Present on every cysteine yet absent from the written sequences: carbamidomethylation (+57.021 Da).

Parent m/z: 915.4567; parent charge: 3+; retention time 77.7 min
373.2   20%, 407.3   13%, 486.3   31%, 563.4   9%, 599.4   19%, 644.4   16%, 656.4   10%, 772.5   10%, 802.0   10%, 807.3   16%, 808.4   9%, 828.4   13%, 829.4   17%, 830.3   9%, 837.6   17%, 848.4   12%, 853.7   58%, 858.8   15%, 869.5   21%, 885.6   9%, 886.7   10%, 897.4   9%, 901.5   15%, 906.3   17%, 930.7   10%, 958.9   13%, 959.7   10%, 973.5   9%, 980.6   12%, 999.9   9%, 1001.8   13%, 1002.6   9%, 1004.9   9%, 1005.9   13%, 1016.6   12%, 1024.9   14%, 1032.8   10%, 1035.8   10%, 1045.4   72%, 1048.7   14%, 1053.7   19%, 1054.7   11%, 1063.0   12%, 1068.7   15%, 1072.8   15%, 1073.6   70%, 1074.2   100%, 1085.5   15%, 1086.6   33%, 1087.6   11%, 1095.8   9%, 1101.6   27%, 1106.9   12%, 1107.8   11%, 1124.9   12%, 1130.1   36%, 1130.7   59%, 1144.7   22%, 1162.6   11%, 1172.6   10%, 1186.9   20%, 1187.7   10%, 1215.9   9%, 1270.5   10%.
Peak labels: 373.2: b3+; 486.3: b4+; 599.4: b5+; 656.4: b6+; 802.0: y16++; 828.4: b8+; 837.6: y17++; 853.7: y25+++; 885.6: b9+; 930.7: y18++; 958.9: y19++; 1016.6: y20++; 1045.4: y21++; 1073.6: y22++; 1130.1: y23++; 1186.9: y24++
Peptide matches: {"SVWIIGGDGWAYDIGSGGVDHVLASGR": 0.90}
PTMs: none; Mass error: +4.7 ppm; Explained intensity: 36%; Bond coverage: 10 of 26; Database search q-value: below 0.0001

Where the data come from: Species sampled: Cutibacterium granulosum DSM 20700. Proteolytic enzyme: trypsin. The peptide ions were fragmented by CID; the mass spectrometer was Orbitrap Fusion Lumos. Expect fragment mass errors of up to 0.5 m/z.